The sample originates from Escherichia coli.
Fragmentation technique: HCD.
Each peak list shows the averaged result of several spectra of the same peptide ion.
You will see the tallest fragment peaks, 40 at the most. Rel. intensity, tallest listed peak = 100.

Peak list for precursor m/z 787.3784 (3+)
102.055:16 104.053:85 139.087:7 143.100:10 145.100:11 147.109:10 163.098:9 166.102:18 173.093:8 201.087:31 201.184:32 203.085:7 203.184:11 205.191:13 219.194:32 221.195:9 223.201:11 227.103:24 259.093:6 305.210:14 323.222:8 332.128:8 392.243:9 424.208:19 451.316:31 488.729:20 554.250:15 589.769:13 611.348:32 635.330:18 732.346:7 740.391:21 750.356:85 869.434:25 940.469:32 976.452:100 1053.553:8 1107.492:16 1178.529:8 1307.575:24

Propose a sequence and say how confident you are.
[iTRAQ8plex]-SGADDPEMAEIAEEC[Carbamidomethyl]K[iTRAQ8plex], probability 0.99

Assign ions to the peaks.
102.06 immonium E, 104.05 immonium M, 173.09 AE-28 internal, 201.09 AE internal, 203.09 MA internal, 227.10 PE internal, 259.09 EE internal, 305.21 cleaved tag, 332.13 EMA internal, 392.24 b1, 451.32 y1, 611.35 y2, 635.33 b4, 732.35 b5-18, 740.39 y3, 750.36 b5, 869.43 y4, 940.47 y5, 976.45 b7, 1053.55 y6, 1107.49 b8, 1178.53 b9, 1307.58 b10